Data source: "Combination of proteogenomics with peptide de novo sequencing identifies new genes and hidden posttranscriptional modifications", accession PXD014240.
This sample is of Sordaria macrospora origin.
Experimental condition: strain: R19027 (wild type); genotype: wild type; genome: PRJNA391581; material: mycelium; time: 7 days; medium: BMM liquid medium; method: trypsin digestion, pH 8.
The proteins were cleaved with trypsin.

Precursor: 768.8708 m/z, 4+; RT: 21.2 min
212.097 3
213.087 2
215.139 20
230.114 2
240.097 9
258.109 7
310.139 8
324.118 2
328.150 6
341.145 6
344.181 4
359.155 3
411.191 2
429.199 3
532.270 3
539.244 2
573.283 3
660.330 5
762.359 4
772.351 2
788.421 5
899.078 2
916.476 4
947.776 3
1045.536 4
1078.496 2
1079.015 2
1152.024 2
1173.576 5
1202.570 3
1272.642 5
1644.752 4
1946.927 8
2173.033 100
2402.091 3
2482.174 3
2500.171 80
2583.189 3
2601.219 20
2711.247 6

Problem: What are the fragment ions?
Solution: b2 at 215.139, internal-QT at 230.114, internal-EQ-H2O at 240.097, internal-EQ at 258.109, internal-PTE-H2O at 310.139, internal-PTE at 328.150, internal-EQT-H2O at 341.145, b3 at 344.181, internal-EQT at 359.155, internal-TPTE at 429.199, y4 at 532.270, b5 at 573.283, y5 at 660.330, y6 at 788.421, y7 at 916.476, y8 at 1045.536, y18-NH3^2 at 1078.496, y9 at 1173.576, y10 at 1272.642, y13 at 1644.752, y16 at 1946.927, y18 at 2173.033, y21-H2O at 2482.174, y21 at 2500.171, y22-H2O at 2583.189, y22 at 2601.219, y23-H2O at 2711.247

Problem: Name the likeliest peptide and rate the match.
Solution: TLEQTPTEPESSKQDEVQEQKQEVER 0.99

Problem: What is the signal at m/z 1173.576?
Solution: m/z 1173.576: y9, the last 9 residues (QEQKQEVER), charge 1+.

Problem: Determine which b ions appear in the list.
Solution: b2, b3 and b5.

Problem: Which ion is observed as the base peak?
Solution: m/z 2173.033 corresponds to y18, i.e. the last 18 residues (PESSKQDEVQEQKQEVER), charge 1+.